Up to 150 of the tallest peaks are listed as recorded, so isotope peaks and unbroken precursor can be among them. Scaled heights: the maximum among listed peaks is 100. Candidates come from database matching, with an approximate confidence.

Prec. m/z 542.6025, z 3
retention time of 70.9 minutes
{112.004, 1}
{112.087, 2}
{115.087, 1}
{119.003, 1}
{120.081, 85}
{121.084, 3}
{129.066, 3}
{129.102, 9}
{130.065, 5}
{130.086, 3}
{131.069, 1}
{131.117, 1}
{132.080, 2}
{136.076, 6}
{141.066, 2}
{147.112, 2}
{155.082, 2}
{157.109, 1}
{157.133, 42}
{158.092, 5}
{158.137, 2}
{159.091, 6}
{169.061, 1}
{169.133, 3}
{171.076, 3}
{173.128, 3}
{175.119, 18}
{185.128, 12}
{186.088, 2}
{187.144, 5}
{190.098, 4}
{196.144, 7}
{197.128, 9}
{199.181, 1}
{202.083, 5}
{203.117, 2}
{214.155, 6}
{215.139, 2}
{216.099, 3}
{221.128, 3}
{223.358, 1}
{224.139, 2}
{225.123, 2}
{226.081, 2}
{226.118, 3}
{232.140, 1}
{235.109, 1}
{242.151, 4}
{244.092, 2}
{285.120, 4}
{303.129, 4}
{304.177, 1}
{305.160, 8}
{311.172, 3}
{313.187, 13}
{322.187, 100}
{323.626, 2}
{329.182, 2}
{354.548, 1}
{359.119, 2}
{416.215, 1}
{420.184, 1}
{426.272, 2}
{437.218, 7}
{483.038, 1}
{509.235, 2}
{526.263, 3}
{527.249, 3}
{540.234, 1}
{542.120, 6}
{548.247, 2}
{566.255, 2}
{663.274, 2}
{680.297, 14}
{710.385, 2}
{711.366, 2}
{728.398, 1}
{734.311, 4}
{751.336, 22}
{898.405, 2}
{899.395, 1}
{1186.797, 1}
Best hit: AIQISNTFANEDFR
Posterior probability: 99%
Formula: C71H108N20O24
Theoretical neutral mass: 1624.7845 Da
Precursor mass error: +0.7 ppm
From protein: 2,3-bisphosphoglycerate-independent phosphoglycerate mutase (gpmI, A0A0B6A9S2)
Position in protein: 265-278
Protein's organism: Priestia megaterium
Observed mass: 1624.786 Da
Order not fixed by the main ion series: A1-I2, S5-T7
Fragment matches: Imm-R-NH3 = 112.087; Imm-F = 120.081; Imm-F iso1 = 121.084; y1-H2O = 157.109; a2 = 157.133; y1-NH3 = 158.092; a2 iso1 = 158.137; y1 = 175.119; b2 = 185.128; internal-AN = 186.088; internal-SN = 202.083; internal-IQ-CO = 214.155; internal-NT = 216.099; internal-NE-H2O = 226.081; internal-IQ = 242.151; internal-NE = 244.092; internal-SNT-H2O = 285.120; internal-SNT = 303.129; y2-H2O = 304.177; y2-NH3 = 305.160; internal-QIS-H2O = 311.172; b3 = 313.187; y2 = 322.187; internal-QIS = 329.182; internal-NED = 359.119; internal-ISNT = 416.215; y3-NH3 = 420.184; b4 = 426.272; y3 = 437.218; y4-H2O = 548.247; y4 = 566.255; y5-NH3 = 663.274; y5 = 680.297; b7-H2O = 710.385; b7-NH3 = 711.366; b7 = 728.398; y6-NH3 = 734.311; y6 = 751.336; y7 = 898.405

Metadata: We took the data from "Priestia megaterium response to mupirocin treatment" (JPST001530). This sample is of Priestia megaterium NBRC 15308 = ATCC 14581 origin. The sample: strain: NBRC 15308 (ATCC 14581). Protease: trypsin. Acquisition was done on Q Exactive.